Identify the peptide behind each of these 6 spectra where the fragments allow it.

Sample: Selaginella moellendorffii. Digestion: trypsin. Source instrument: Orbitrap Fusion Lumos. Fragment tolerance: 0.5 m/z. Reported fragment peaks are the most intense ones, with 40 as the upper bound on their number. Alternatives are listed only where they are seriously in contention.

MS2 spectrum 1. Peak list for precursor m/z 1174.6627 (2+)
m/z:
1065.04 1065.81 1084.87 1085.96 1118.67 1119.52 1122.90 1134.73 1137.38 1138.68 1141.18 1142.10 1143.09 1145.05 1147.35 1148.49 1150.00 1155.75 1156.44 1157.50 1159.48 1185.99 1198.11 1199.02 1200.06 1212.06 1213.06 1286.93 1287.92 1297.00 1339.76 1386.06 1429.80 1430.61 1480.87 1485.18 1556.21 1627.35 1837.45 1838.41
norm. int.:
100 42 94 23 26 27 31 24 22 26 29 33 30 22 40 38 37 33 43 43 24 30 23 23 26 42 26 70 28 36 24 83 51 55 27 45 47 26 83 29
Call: GIGNGLPLAAVVTTPEIASVLAER, 0.90
Molecular formula: C104H178N28O33 | Monoisotopic mass: 2347.3111 Da | Cleavages seen: 8 of 23 | Neutral mass: 2347.311 Da
Peaks accounted for: y_10 (1084.87), y_10 M+1 (1085.96), y_11 (1185.99), y_12 (1286.93), y_12 M+1 (1287.92), y_13 (1386.06), y_14 (1485.18), y_15 (1556.21), y_16 (1627.35), y_18 (1837.45), y_18 M+1 (1838.41)

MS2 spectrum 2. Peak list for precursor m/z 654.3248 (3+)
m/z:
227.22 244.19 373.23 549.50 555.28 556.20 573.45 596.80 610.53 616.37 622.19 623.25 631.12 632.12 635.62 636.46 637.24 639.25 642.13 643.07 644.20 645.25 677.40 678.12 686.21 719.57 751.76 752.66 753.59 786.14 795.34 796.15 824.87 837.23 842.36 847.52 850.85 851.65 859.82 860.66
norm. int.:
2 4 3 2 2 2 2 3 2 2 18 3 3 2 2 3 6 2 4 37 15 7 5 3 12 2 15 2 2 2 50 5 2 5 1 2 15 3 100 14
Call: DQESMQPLFNFLQVHK, 0.90
Molecular formula: C88H133N23O26S | Monoisotopic mass: 1959.9513 Da | Cleavages seen: 5 of 15 | From protein: Sucrose synthase (SUS, D8S781) | Neutral mass: 1959.953 Da
Peaks accounted for: b_2 (244.19), b_3 (373.23), y_10(2+) (622.19), y_11(2+) (686.21), y_12(2+) (751.76), y_13(2+) (795.34), y_14-H2O(2+) or y_14-NH3(2+) (850.85), y_14(2+) (859.82)

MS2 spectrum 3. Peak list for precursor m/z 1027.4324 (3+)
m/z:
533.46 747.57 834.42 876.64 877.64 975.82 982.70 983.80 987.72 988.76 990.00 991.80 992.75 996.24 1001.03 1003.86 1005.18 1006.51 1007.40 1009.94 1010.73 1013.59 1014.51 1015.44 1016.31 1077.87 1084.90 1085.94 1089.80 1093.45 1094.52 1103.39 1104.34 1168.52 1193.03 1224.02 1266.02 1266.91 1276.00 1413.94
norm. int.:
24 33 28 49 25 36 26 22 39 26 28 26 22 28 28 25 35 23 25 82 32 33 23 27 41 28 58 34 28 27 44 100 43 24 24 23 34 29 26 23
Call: MGM(ox)ADIYEGNTDVNGEDYNVETLDENR, 0.50; alternatively M(ox)GMADIYEGNTDVNGEDYNVETLDENR, 0.40
Too few site-determining ions to place the modification firmly.
Neutral mass: 3079.275 Da
Peaks accounted for (top candidate): y_4 (533.46), y_6 (747.57), y_14(2+) (834.42), y_7 (876.64), y_7 M+1 (877.64), y_8 (975.82), b_18-H2O(2+) (987.72), y_19(2+) (1077.87), y_9 (1089.80), b_20(2+) (1103.39), y_21(2+) (1224.02), b_23-H2O(2+) (1266.02), b_13 (1413.94)

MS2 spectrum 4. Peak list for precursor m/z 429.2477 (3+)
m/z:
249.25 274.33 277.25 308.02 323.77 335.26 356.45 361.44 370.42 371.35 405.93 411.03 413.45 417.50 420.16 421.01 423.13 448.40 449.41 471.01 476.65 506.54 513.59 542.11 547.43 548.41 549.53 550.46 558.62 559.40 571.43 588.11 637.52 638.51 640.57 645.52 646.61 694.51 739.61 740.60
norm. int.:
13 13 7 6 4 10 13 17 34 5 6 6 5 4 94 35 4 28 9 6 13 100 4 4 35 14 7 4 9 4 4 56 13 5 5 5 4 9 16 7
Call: GLRPESVVLMGK, 0.99
Molecular formula: C56H100N16O16S | Monoisotopic mass: 1284.7224 Da | Cleavages seen: 6 of 11 | Neutral mass: 1284.721 Da
Peaks accounted for: y_5(2+) (274.33), y_6(2+) (323.77), y_3 (335.26), b_7-H2O(2+) (361.44), b_7(2+) (370.42), b_8(2+) (420.16), y_4 (448.40), y_4 M+1 (449.41), b_9(2+) (476.65), b_10(2+) (542.11), y_5 (547.43), y_5 M+1 (548.41), y_10(2+) (558.62), b_6 (640.57), b_7 (739.61), b_7 M+1 (740.60)

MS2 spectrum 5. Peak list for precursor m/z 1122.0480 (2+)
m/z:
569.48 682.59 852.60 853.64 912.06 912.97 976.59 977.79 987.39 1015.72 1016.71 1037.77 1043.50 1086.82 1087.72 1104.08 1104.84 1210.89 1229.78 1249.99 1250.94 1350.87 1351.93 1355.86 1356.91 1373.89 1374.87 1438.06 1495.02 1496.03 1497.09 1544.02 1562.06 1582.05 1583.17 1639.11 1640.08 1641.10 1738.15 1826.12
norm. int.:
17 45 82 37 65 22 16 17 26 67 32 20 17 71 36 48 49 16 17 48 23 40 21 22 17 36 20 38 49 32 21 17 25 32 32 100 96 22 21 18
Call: GTLFSVGSGSTYAYGILDSGYK, 0.99
Molecular formula: C102H151N23O34 | Monoisotopic mass: 2242.0794 Da | Cleavages seen: 13 of 21 | Neutral mass: 2242.081 Da
Peaks accounted for: y_5 (569.48), y_6 (682.59), y_8 (852.60), y_8 M+1 (853.64), b_11-H2O (976.59), y_19-H2O(2+) or b_11-NH3 (977.79), y_9 (1015.72), y_9 M+1 (1016.71), y_20(2+) (1043.50), y_10 (1086.82), y_10 M+1 (1087.72), b_13-H2O (1210.89), y_11 (1249.99), y_11 M+1 (1250.94), y_12 (1350.87), y_12 M+1 (1351.93), b_14-H2O (1373.89), b_14-H2O M+1 (1374.87), y_13 (1438.06), y_14 (1495.02), y_14 M+1 (1496.03), b_16-H2O (1544.02), b_16 (1562.06), y_15 (1582.05), y_15 M+1 (1583.17), y_16 (1639.11), y_16 M+1 (1640.08), y_17 (1738.15)

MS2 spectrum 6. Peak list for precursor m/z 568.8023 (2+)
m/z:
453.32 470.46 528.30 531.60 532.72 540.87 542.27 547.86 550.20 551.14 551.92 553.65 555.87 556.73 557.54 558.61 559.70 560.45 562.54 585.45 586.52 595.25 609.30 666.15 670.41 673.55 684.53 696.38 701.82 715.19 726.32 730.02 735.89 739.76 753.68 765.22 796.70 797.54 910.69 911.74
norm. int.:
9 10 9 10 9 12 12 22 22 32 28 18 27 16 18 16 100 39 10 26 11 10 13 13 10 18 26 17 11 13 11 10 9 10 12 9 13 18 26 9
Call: (pyro)-QIDLVDHSVK, 0.90
Molecular formula: C50H81N13O17 | Monoisotopic mass: 1135.5873 Da | Cleavages seen: 4 of 9 | Neutral mass: 1135.590 Da
Peaks accounted for: b_4 (453.32), y_4 (470.46), prec-H2O(2+) (559.70), y_5 (585.45), y_5 M+1 (586.52), y_6 (684.53), y_7 (797.54)